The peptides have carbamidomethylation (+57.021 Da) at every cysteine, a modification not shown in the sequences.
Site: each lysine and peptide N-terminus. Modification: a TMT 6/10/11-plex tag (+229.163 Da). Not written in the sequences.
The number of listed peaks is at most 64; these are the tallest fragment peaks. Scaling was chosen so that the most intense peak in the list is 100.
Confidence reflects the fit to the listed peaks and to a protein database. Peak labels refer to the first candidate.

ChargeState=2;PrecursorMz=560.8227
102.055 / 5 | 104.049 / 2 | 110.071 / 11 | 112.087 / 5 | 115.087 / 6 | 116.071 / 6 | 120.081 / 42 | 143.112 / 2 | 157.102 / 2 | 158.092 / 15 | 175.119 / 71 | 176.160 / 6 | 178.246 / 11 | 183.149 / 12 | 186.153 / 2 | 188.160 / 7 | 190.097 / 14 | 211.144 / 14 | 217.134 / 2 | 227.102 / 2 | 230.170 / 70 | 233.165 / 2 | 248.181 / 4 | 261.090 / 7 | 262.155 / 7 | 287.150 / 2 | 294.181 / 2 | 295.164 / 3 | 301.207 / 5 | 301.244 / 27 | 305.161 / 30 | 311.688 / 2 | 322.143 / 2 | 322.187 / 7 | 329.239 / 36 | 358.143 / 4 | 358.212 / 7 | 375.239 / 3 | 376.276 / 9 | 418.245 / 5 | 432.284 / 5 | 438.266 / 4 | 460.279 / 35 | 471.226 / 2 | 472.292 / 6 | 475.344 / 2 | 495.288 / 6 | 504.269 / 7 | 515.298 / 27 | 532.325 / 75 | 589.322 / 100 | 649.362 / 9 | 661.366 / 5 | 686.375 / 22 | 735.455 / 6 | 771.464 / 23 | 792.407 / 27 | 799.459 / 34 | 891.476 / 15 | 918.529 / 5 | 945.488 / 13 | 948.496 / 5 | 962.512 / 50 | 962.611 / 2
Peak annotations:
102.055 imm E
112.087 imm R-NH3
120.081 imm F
158.092 y1-NH3
175.119 y1
183.149 int. PL-CO
211.144 int. PL
227.102 int. EP
230.170 intact tag
261.090 int. ME
301.244 a1
305.161 y2-NH3
322.187 y2
329.239 b1
358.143 int. MEP
358.212 int. PLF
418.245 y3-NH3
432.284 a2
460.279 b2
471.226 int. MEPL
515.298 y4-NH3
532.325 y4
589.322 b3
661.366 y5
686.375 b4
771.464 a5
792.407 y6
799.459 b5
Call: VMEPLFR, probability 0.99
Mods: only the fixed ones | Theoretical neutral mass: 1119.6313 Da | Error: -0.4 ppm | Explained intensity: 75% | Backbone bonds with an ion: 6 of 6 | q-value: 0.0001 | Protein: Serine/threonine-protein phosphatase 2A 56 kDa regulatory subunit delta isoform (PPP2R5D, Q14738) | Protein positions: 399-405 | Protein's organism: Homo sapiens | Observed mass: 1119.631 Da | Residues the ladder does not order: none

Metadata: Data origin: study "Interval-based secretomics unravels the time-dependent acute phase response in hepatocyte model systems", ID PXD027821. Source organism: Homo sapiens. Conditions of this sample: material: secretome (cell culture supernatant). Proteolytic enzyme: trypsin. The data come from Q Exactive.